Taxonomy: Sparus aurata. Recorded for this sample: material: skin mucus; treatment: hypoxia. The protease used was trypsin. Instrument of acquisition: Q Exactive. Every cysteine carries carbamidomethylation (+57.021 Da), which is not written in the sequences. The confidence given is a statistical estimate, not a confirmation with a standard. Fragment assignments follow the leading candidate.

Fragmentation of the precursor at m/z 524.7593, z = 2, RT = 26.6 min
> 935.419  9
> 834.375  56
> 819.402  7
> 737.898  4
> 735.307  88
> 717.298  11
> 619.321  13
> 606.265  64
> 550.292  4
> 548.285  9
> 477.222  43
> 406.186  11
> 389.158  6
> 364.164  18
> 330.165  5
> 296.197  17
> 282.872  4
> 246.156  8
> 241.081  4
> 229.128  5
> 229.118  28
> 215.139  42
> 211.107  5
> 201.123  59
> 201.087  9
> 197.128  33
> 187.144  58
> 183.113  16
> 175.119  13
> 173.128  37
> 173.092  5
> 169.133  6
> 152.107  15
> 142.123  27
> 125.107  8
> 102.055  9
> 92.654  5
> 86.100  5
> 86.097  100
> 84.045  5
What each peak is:
ion	m/z
y(1) +R	175.12
y(2) +A	246.16
y(3) +C	406.19
y(4) +A	477.22
y(5) +E	606.27
y(6) +E	735.31
y(7) +V	834.38
y(8) +T	935.42
b(2) +LT	215.14
y(2)-NH3	229.13
y(3)-NH3	389.16
y(6)-H2O	717.30
b(2)-H2O	197.13
b(3)-H2O	296.20
a(2)	187.14
EA-CO internal	173.09
TV-CO internal	173.13
TV-H2O internal	183.11
EA internal	201.09
TV internal	201.12
VE-H2O internal	211.11
VE internal	229.12
TVE internal	330.17
imm. E-H2O	84.05
imm. L/I	86.10
imm. E	102.06
Ranked matches: {"LTVEEACAR": "99%"}
Bonds covered: 8 of 8
Source protein: Desmoplakin b (LOC115591463, A0A671W225)
Observed mass: 1047.504 Da
Order not fixed by the main ion series: none